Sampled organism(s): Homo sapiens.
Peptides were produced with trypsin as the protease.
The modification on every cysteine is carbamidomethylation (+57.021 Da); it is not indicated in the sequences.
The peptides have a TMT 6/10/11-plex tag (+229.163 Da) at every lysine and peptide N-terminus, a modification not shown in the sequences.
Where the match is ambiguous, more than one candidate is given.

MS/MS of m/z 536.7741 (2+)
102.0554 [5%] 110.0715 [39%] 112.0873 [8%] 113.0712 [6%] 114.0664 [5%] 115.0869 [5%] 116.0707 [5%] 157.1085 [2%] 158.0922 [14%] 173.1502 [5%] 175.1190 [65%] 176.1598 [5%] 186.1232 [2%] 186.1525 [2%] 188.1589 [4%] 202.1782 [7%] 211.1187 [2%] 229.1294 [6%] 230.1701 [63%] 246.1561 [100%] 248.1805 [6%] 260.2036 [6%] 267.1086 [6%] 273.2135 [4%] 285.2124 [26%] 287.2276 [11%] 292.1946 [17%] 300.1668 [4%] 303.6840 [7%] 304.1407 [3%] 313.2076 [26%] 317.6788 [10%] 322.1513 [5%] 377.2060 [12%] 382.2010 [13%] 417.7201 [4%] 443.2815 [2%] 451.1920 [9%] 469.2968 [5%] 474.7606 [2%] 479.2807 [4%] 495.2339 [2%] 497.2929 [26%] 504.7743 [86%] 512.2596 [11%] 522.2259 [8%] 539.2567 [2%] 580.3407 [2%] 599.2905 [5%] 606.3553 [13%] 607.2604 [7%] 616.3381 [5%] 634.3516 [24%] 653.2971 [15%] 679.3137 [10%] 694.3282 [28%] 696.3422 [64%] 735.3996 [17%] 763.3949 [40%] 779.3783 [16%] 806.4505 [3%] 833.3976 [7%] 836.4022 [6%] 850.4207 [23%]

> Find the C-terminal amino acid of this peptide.
It is arginine (R).

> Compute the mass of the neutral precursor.
In daltons, 1071.534, from (m/z − 1.00728) × 2.

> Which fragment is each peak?
y1 +R 175.1190, y2 +A 246.1561, y4 +HE 512.2596, y5 +S 599.2905, y6 +P 696.3422, b1 +M[Oxidation] 377.2060, y1-H2O 157.1085, y1-NH3 158.0922, y2-NH3 229.1294, y4-NH3 495.2339, y6-NH3 679.3137, b3-CH4SO 497.2929, b4-CH4SO 634.3516, b5-CH4SO 763.3949, prec-CH4SO++ 504.7743, internal PSH-H2O 304.1407, internal PSH 322.1513, internal PSHE 451.1920, Imm-E 102.0554, Imm-H 110.0715, Imm-R-NH3 112.0873, tag ion 230.1701

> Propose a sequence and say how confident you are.
M[Oxidation]PSHEAR - very strong, 98%